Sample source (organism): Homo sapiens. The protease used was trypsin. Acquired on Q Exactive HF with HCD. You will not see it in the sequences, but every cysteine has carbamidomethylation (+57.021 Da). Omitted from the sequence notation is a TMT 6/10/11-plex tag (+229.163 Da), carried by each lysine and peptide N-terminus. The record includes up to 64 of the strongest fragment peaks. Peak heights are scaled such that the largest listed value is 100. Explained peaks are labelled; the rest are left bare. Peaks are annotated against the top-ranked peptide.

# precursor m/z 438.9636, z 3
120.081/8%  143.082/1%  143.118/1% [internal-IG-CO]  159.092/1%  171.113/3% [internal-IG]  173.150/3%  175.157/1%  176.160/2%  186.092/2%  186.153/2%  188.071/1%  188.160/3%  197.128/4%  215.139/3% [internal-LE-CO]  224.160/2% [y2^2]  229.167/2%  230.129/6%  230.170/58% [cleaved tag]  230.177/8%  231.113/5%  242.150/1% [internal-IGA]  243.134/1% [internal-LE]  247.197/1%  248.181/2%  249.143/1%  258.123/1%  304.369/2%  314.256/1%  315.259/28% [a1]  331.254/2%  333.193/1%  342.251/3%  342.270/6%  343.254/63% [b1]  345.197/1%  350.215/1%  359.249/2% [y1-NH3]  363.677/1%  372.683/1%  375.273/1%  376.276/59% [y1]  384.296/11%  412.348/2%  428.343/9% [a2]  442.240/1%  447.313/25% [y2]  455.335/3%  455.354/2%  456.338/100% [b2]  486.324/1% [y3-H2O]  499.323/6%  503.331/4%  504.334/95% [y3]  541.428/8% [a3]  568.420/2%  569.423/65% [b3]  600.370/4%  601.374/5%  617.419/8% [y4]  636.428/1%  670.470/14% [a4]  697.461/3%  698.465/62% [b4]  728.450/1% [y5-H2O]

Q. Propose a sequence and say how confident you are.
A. ILLEIGAK 99%

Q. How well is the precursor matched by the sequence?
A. The error is +0.1 ppm, given a calculated m/z of 438.9635.

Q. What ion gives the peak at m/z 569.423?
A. The peak at m/z 569.423 is the ion b3, which here means the first 3 residues (ILL), charge 1+.